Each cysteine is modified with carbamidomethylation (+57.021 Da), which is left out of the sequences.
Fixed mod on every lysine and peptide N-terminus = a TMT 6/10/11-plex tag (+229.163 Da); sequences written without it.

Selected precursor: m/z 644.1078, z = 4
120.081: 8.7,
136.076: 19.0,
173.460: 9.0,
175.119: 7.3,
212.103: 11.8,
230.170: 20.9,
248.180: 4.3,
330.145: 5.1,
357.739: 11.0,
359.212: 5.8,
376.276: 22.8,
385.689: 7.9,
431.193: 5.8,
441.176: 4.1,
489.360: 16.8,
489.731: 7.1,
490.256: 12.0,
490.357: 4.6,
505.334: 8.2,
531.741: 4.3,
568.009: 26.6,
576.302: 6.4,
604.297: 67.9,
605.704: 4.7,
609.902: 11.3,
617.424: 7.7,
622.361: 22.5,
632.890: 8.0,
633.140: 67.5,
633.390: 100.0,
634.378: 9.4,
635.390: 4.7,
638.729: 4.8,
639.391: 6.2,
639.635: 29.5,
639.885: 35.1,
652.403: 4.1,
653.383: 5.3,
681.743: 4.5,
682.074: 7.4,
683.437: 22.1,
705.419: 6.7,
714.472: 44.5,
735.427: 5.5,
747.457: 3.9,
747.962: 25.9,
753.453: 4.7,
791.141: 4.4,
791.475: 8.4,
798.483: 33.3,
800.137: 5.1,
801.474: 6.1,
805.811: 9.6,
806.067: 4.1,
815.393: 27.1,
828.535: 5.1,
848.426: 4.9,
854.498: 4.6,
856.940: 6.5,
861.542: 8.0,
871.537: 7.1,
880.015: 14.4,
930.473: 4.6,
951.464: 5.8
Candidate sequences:
1. EMNPNYTEFKFPQIK: near certain, 99%
Mods: only the fixed ones
Formula: C111[13C]12H188N23[15N]3O31S
Monoisotopic mass: 2572.3968 Da
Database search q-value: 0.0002
Measured neutral mass: 2572.402 Da
Order not fixed by the main ion series: P4-N5
Identified fragments: 604.297: b3+ | 714.472: y4+ | 798.483: y9++ | 815.393: b5+ | 747.962: y8++ | 376.276: y1+ | 683.437: y7++ | 230.170: whole tag | 136.076: imm(Y) | 489.360: y2+ | 880.015: y10++ | 490.256: b2+ | 212.103: int NP | 609.902: y6++ | 357.739: y4++ | 634.378: int EFK | 120.081: imm(F) | 505.334: int FK | 861.542: y5+ | 617.424: y3+ | 856.940: b10++ | 576.302: a3+ | 359.212: b1+ | 735.427: int TEFK | 848.426: b10-NH3++ | 930.473: b11++ | 652.403: int FKF

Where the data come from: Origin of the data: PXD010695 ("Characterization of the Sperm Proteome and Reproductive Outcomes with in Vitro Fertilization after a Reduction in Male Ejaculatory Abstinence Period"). The sample under study is from Homo sapiens. The study asks why semen from a short ejaculatory abstinence gives better sperm quality and IVF outcomes. Normal men gave a semen sample after 3–7 days of abstinence and a second one after 1–3 hours, and sperm proteomes and protein lysine modifications were compared between the two abstinence periods. Sample conditions: material: sperm from semen; clinical group: normal. Digest: trypsin. How were the spectra acquired? On Orbitrap Fusion, using HCD.